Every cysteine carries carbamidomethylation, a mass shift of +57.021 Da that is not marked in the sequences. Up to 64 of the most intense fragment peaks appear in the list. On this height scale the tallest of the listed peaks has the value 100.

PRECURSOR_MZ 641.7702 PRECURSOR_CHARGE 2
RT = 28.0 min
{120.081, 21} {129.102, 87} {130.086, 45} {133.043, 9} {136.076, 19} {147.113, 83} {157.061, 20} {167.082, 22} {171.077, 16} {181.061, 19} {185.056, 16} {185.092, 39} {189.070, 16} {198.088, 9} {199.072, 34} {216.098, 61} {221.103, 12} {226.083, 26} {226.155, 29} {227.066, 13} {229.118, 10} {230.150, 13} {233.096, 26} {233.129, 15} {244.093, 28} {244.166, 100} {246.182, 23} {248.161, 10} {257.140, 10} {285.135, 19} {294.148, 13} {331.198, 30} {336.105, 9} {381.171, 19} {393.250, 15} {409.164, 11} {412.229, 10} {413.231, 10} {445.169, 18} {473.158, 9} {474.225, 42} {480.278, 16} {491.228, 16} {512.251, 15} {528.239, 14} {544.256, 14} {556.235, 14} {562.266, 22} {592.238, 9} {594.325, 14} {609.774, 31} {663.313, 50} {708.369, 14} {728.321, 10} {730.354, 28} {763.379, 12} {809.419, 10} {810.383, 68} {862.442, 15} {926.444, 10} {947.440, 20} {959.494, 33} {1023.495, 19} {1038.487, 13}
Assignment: MGM(ox)HFTACSPK
Chance of being right: 0.55
Alternatives: M(ox)GMHFTACSPK - 0.35
Source protein: Ornithine carbamoyltransferase, catabolic (arcB, Q73P70) | Location: 187-197 | Taxon: Treponema denticola
Identified fragments (top candidate):
ion	m/z
imm F	120.081
y1-H2O	129.102
y1-NH3	130.086
imm C(cam)	133.043
y1	147.113
b2	189.070
y2-H2O	226.155
y2	244.166
y3	331.198
b3	336.105
b4-CH4SO	409.164
y8++	474.225
y4	491.228
y5-H2O	544.256
b5-CH4SO	556.235
y5	562.266
prec-CH4SO++	609.774
y6	663.313
b7-CH4SO	728.321
y7	810.383
y8	947.440
Another precursor seems to contribute: NEDNTNNSFVK/2 at m/z 641.29, with b2 244.093, y2 246.182, y3 393.250, y5 594.325, y6 708.369, y7 809.419, y9 1038.487

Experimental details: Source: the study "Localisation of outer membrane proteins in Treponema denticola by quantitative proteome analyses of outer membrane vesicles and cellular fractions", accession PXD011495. Sample organism: Treponema denticola ATCC 35405. The digest was prepared with trypsin. The instrument in this experiment was Q Exactive; ions were fragmented by HCD.